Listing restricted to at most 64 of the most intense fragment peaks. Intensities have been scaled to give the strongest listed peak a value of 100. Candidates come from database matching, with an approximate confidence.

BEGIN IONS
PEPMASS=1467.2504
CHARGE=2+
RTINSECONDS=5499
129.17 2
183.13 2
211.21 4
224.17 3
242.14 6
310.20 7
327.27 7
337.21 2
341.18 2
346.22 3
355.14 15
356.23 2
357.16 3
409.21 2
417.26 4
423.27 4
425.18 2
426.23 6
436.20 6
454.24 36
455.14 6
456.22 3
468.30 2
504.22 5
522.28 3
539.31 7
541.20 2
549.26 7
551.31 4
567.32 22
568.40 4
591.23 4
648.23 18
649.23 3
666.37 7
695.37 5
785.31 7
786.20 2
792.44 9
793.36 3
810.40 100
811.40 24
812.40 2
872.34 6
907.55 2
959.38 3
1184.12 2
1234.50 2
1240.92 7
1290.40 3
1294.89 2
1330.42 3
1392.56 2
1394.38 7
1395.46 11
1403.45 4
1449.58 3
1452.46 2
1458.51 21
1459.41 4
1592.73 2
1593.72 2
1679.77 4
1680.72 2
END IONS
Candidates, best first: {"GSPLVLKDPSLFSSLSASSTSSHGSSAAQK": "99%"}
Chemical formula: C125H205N35O46; Monoisotopic mass: 2932.4778 Da; Precursor error: +2.9 ppm; Explained intensity: 80%; Bond coverage: 20 of 29; Observed mass: 2932.486 Da
Fragment assignments: y3 +AQK at 346.22, y4 +A at 417.26, y5 +S at 504.22, y6 +S at 591.23, y7 +G at 648.23, y8 +H at 785.31, y9 +S at 872.34, y10 +S at 959.38, y13 +SST at 1234.50, y15 +SA at 1392.56, y17 +SL at 1592.73, y18 +S at 1679.77, y28^2 at 1395.46, b3 +GSP at 242.14, b4 +L at 355.14, b5 +V at 454.24, b6 +L at 567.32, b7 +K at 695.37, b8 +D at 810.40, b9 +P at 907.55, b3-H2O at 224.17, b4-H2O at 337.21, b5-H2O at 436.20, b6-H2O at 549.26, b8-H2O at 792.44, a4 at 327.27, a5 at 426.23, a6 at 539.31, precursor-H2O^2 at 1458.51, b4 M+1 at 356.23, b5 M+1 at 455.14, b6 M+1 at 568.40, y7 M+1 at 649.23, y8 M+1 at 786.20, b8 M+1 at 811.40, y17 M+1 at 1593.72, y18 M+1 at 1680.72

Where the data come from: Digestion was done with trypsin. Fragmentation was done with HCD. Fragments were measured at unit resolution, so match them within 0.5 m/z.